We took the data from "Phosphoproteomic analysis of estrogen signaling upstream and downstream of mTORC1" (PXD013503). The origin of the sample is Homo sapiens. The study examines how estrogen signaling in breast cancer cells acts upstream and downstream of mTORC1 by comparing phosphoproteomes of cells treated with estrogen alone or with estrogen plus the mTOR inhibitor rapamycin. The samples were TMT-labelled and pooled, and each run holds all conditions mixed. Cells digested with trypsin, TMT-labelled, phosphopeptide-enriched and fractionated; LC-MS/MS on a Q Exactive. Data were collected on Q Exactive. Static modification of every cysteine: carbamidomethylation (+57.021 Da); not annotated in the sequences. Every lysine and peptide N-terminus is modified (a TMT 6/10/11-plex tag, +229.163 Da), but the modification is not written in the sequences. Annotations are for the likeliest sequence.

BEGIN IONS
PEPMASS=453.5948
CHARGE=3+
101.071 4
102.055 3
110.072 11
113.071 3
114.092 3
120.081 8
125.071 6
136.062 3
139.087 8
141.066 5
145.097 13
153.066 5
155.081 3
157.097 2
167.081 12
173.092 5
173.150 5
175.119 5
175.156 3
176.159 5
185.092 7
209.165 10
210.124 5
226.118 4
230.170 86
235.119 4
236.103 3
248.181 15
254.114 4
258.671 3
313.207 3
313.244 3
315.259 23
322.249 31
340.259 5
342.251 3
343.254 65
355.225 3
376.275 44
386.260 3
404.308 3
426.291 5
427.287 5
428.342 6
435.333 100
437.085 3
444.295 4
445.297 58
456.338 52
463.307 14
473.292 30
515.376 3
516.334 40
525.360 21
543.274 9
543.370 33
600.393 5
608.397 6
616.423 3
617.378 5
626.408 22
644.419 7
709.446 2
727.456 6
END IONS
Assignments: 230.170 -> intact tag, 258.671 -> y3-H2O^2+, 315.259 -> a1, 343.254 -> b1, 376.275 -> y1, 428.342 -> a2, 445.297 -> y2-H2O, 456.338 -> b2, 463.307 -> y2, 515.376 -> a3, 516.334 -> y3-H2O, 525.360 -> b3-H2O, 543.370 -> b3, 616.423 -> a4, 617.378 -> y4-H3PO4, 626.408 -> b4-H2O, 644.419 -> b4, 727.456 -> b5-H3PO4
Putative peptide: IISTT(ph)ASK (0.90)
Mods: phosphorylation on T5
Explained intensity: 56%
Neutral mass: 1357.763 Da